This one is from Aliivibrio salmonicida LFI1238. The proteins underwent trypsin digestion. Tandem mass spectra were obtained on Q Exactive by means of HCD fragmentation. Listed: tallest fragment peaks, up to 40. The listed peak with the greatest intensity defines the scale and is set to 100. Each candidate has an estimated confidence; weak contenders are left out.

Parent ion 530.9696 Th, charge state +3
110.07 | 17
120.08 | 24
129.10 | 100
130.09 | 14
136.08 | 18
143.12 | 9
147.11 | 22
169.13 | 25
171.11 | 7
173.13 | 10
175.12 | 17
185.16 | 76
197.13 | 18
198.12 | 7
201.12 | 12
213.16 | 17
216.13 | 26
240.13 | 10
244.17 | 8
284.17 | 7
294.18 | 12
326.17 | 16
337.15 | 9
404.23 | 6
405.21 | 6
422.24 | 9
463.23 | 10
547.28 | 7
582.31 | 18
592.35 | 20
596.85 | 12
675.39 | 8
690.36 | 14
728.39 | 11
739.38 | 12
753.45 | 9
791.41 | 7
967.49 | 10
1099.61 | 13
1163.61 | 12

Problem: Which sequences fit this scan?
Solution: LVSKPVEVM(+15.99)GIQFK - confident

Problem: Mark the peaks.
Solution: y1-H2O 129.10 | a2 185.16 | F immonium 120.08 | y1 147.11 | y5 592.35 | y10^2+ 582.31 | b2 213.16 | int. PVE 326.17 | y1-NH3 130.09 | y10-CH4SO 1099.61 | y10 1163.61 | y2 294.18 | y6 739.38 | y8 967.49 | b7 753.45 | y3 422.24 | y6-CH4SO 675.39 | y3-H2O 404.23 | y3-NH3 405.21